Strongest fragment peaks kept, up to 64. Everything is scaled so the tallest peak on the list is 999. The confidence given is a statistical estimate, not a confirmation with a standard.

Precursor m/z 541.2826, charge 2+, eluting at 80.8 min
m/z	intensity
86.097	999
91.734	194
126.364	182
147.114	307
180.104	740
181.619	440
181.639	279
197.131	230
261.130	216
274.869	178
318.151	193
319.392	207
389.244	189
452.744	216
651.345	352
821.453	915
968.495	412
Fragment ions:
mz,ion
147.114,y1 +K
389.244,y3 +LE
651.345,y5 +FD
821.453,y7 +GL
968.495,y8 +M[Oxidation]
261.130,b2 +IM[Oxidation]
318.151,b3 +G
197.131,b2-CH4SO
86.097,Imm-L/I
Leading candidate: IM[Oxidation]GLFDLEK
Confidence: confident, 99%
PTMs: oxidation on M2
Precursor error: -1.7 ppm
Backbone bonds with an ion: 6 of 8
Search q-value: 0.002
Source protein: At1g18720/F6A14_17 (At1g18720, Q9M9U3)
Protein positions: 4-12
Species: Arabidopsis thaliana

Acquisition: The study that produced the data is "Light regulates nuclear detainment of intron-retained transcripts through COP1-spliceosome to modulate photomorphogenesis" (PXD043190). Organism: Arabidopsis thaliana. Sample conditions: genotype: DCS2 overexpression (YFP tag); treatment: immunoprecipitation bait DCS2 (YFP tag). Cleavage enzyme: trypsin. Acquisition details: instrument Orbitrap Fusion, fragmentation HCD.